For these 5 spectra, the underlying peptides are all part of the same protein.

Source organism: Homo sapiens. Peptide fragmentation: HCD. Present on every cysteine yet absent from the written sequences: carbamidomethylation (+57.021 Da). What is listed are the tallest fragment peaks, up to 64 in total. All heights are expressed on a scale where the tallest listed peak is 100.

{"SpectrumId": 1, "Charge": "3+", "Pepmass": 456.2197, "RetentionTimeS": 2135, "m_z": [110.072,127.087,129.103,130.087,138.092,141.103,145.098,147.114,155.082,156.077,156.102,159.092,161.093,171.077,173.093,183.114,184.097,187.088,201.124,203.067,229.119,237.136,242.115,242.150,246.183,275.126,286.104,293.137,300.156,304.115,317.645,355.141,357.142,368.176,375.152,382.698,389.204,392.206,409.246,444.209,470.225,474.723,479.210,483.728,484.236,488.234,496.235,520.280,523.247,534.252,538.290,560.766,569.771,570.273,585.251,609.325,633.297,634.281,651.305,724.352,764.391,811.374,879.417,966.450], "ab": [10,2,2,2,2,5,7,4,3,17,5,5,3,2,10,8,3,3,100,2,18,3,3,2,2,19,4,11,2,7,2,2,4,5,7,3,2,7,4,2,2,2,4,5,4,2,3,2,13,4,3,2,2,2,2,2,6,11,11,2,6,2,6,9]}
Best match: DLATSDIQMVHH, probability 0.99
Peak labels: a2 (201.124), y2-H2O (275.126), b2 (229.119), y1 (156.077), y4 (523.247), y2 (293.137), y5-NH3 (634.281), y5 (651.305), immonium H (110.072), internal AT (173.093), y8 (966.450), internal AT-CO (145.098), y3 (392.206), internal ATSD (375.152), internal TSD (304.115), y7 (879.417), y6 (764.391), internal MVH (368.176), y8²⁺ (483.728), internal TSD-H2O (286.104), y9²⁺ (534.252), internal AT-H2O (155.082), y6²⁺ (382.698), internal QMVH (496.235), internal VH (237.136), b3 (300.156), y5-NH3²⁺ (317.645), internal IQ (242.150), b5 (488.234), b5-H2O (470.225), internal SD (203.067), y8-H2O²⁺ (474.723), internal SDIQ (444.209), y10²⁺ 13C (570.273), y10-H2O²⁺ (560.766), y10²⁺ (569.771), b6-H2O (585.251)

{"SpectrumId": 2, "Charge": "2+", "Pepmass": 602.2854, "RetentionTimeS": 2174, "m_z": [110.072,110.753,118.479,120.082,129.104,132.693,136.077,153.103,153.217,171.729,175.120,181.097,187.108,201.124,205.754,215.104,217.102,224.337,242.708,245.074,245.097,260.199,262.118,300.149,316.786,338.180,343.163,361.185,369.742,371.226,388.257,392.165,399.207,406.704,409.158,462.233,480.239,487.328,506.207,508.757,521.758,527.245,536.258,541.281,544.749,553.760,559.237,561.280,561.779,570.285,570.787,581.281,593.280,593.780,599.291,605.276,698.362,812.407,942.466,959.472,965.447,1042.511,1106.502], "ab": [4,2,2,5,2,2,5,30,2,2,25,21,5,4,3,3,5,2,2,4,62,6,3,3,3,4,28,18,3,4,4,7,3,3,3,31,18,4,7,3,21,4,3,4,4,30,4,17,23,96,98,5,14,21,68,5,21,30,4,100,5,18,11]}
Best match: PM[+15.9949]FNVHTGER, probability 0.99
Peak labels: y8 (959.472), precursor-CH4SO²⁺ 13C (570.787), precursor-CH4SO²⁺ (570.285), y5 (599.291), b2 (245.097), y4 (462.233), y9²⁺ (553.760), y7 (812.407), y1 (175.120), y9-CH4SO²⁺ (521.758), y6 (698.362), b2-CH4SO (181.097), y3 (361.185), y9-CH4SO (1042.511), y8²⁺ (480.239), precursor-H2O²⁺ (593.280), y9 (1106.502), b4 (506.207), b3 (392.165), immonium F (120.082), b5 (605.276), y5-H2O (581.281), a2 (217.102), b9-CH4SO (965.447), b5-CH4SO (541.281), y9-H2O²⁺ (544.749), internal VHT (338.180), immonium H (110.072), y5²⁺ (300.149), internal FN (262.118), y7²⁺ (406.704), internal M[+15.9949]FN (409.158)

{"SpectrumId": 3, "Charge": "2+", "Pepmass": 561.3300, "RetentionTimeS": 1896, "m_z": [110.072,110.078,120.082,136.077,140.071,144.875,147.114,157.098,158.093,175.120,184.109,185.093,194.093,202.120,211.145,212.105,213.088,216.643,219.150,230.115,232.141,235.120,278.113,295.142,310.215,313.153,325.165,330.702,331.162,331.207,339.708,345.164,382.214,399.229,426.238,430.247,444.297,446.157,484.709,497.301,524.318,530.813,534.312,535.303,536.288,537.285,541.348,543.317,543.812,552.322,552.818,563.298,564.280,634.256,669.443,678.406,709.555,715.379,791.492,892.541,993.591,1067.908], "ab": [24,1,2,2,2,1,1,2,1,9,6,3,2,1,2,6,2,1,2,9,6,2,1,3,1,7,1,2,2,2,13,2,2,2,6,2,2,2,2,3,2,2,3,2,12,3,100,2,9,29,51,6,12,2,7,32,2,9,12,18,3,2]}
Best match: QTTLHPLVGR, probability 0.90
Peak labels: y5 (541.348), precursor-NH3²⁺ (552.818), y6 (678.406), precursor-H2O²⁺ (552.322), immonium H (110.072), y8 (892.541), y6²⁺ (339.708), y7 (791.492), b5-NH3 (564.280), b2 (230.115), y1 (175.120), b3-H2O (313.153), y2 (232.141), b5-H2O (563.298), b2-H2O (212.105), b4-H2O (426.238), y9²⁺ (497.301), y9 (993.591), y5-NH3 (524.318), internal HP (235.120), y3 (331.207), b3 (331.162), y4 (444.297), internal PL (211.145), internal VG (157.098), b2-NH3 (213.088), y1-NH3 (158.093), a2 (202.120), internal PLV (310.215)

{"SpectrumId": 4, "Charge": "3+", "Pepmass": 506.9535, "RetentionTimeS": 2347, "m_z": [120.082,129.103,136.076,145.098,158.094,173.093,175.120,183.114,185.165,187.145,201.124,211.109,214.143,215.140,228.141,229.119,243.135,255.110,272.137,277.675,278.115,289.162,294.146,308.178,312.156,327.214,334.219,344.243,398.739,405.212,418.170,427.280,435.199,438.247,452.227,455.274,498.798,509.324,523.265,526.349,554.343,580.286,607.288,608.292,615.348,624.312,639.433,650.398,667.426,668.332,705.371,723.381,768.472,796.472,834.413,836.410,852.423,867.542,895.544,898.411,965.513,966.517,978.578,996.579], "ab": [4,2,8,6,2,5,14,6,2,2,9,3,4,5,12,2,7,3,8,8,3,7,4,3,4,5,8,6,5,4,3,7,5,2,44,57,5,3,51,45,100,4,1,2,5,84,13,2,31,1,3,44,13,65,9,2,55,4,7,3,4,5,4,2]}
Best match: RGLQVIEVTAYNR, probability 0.99
Peak labels: b5 (554.343), y5 (624.312), b7 (796.472), b4 (455.274), y7 (852.423), y4 (523.265), a5 (526.349), y3 (452.227), y6 (723.381), b6 (667.426), y1 (175.120), a6 (639.433), a7 (768.472), b4²⁺ (228.141), y7-H2O (834.413), internal VT (201.124), y2-NH3 (272.137), immonium Y (136.076), b6²⁺ (334.219), b5²⁺ (277.675), b8 (895.544), internal IE (243.135), a4 (427.280), y2 (289.162), internal VT-H2O (183.114), internal TA-CO (145.098), y3-NH3 (435.199), b3 (327.214), y8 13C (966.517), internal TA (173.093), b7²⁺ (398.739), b9²⁺ (498.798), internal IE-CO (215.140), y8 (965.513), a8 (867.542), b9-H2O (978.578), internal YN (278.115), y6-H2O (705.371), internal EV-H2O (211.109), b4-NH3 (438.247), internal EV (229.119), b9 (996.579), b6-NH3 (650.398), y1-NH3 (158.094), y5-NH3 (607.288)

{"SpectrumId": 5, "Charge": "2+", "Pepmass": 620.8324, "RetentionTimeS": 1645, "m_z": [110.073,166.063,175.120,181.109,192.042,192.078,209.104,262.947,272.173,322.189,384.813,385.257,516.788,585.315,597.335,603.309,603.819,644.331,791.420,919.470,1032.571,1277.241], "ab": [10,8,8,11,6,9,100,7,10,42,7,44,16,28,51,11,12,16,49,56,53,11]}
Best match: AHLQGHPDLPR, probability 0.99
Peak labels: b2 (209.104), y8 (919.470), y9 (1032.571), y5 (597.335), y7 (791.420), y3 (385.257), b3 (322.189), y10²⁺ (585.315), y9²⁺ (516.788), b6 (644.331), a2 (181.109), immonium H (110.073), y2 (272.173), y1 (175.120)

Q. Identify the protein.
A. Alpha-sarcoglycan (SGCA, Q16586).

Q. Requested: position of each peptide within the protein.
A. QTTLHPLVGR (25-34), AHLQGHPDLPR (64-74), RGLQVIEVTAYNR (98-110), DLATSDIQMVHH (323-334), PMFNVHTGER (361-370).

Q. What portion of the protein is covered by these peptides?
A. The peptides cover 56 of the 387 residues, i.e. 14%.